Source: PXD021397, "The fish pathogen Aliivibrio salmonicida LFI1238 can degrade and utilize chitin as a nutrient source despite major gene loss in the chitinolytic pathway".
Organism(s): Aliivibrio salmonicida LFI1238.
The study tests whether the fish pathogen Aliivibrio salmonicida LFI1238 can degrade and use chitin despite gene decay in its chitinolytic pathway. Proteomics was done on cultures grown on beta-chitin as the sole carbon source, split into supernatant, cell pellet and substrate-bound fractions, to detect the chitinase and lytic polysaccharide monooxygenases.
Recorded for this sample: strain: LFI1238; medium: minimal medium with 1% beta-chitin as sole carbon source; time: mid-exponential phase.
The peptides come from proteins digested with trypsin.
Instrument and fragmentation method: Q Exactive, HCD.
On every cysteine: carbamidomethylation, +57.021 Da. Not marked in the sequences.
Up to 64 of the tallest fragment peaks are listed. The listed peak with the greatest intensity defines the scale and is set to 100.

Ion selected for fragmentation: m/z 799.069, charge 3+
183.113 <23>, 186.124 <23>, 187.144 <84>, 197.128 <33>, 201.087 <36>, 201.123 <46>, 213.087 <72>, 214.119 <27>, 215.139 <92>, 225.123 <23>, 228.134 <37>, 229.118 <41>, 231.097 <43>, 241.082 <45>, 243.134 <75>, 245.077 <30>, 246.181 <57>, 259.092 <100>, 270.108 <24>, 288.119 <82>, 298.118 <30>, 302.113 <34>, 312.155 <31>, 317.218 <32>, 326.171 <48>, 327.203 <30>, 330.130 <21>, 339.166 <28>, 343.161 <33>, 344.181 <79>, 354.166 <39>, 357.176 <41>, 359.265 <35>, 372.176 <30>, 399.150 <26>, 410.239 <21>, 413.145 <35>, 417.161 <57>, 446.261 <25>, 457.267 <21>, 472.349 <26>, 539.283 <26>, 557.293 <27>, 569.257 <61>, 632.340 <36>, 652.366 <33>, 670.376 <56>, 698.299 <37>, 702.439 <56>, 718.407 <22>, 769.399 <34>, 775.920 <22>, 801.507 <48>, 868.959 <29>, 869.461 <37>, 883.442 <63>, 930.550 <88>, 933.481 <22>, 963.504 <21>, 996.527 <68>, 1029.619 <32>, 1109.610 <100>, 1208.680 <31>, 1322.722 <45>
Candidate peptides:
1. SAEELEWDLNVLLNHWEAVK, probability 99%
Modifications: none; Share of listed intensity explained: 36%; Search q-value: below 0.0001; Protein match: Ribonuclease E (rne, B6EIZ2); Taxon: Aliivibrio salmonicida; Neutral mass: 2394.185 Da; Stretches of unproven order: S1-E3, V19-K20
Explained peaks: 246.181 = y_2 | 270.108 = b_3-H2O | 288.119 = b_3 | 317.218 = y_3 | 327.203 = internal-LNV | 330.130 = internal-AEE | 343.161 = internal-DLN | 354.166 = internal-EEL-H2O | 372.176 = internal-EEL | 399.150 = b_4-H2O | 417.161 = b_4 | 446.261 = y_4 | 632.340 = y_5 | 718.407 = y_12 2+ | 769.399 = y_6 | 775.920 = y_13 2+ | 868.959 = y_14 2+ | 869.461 = y_14 2+ isotope | 883.442 = y_7 | 933.481 = y_15 2+ | 996.527 = y_8 | 1109.610 = y_9 | 1208.680 = y_10 | 1322.722 = y_11